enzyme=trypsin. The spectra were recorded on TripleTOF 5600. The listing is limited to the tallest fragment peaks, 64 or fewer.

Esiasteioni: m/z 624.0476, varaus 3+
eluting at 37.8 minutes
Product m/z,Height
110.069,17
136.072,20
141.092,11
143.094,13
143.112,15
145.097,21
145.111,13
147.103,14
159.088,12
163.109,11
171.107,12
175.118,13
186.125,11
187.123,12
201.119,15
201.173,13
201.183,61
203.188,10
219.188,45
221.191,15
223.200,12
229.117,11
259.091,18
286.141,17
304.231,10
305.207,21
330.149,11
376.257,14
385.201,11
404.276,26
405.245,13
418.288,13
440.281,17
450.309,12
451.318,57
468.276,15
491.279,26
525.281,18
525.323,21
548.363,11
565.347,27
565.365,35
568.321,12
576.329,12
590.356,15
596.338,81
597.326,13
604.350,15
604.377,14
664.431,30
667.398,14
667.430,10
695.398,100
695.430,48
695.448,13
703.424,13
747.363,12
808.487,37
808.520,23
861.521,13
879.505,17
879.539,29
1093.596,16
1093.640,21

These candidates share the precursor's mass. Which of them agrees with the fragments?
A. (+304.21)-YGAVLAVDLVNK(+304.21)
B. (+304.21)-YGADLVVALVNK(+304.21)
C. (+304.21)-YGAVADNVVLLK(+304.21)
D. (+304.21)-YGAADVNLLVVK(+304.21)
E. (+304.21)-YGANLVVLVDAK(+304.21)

A, i.e. (+304.21)-YGAVLAVDLVNK(+304.21). Series b and y, matched ions: 9 for A, 6 for B, 4 for C, 3 for D and 3 for E.

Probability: 99%
Peaks accounted for: int AVD 286.141; a1 440.281; y1 451.318; b1 468.276; y2 565.365; b3 596.338; y3 664.431; b4 695.398; b5 808.487; b6-18 861.521; b6 879.539; b8 1093.640